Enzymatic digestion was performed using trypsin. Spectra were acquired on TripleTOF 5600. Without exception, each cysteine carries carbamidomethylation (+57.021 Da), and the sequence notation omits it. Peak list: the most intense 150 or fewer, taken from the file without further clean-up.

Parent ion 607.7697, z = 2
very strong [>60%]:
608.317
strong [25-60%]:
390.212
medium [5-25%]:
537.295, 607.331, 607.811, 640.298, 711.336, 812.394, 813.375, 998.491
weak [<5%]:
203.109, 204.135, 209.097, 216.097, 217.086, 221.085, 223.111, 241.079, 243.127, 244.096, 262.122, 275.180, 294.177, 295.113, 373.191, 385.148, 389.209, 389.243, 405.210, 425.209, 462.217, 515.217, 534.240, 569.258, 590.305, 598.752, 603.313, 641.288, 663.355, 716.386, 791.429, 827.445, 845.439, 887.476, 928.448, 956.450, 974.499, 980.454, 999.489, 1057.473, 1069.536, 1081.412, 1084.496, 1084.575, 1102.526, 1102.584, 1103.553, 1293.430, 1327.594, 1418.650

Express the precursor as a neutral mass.
The neutral mass is 1213.525 Da, from (m/z − 1.00728) × 2.

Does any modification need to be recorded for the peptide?
Negative.

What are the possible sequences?
DTWTAAGSYDK
P(correct): 99%

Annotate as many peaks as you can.
* 425.209 = y3
* 569.258 = y5
* 640.298 = y6
* 711.336 = y7
* 812.394 = y8
* 217.086 = b2
* 980.454 = y9-18
* 385.148 = b3-18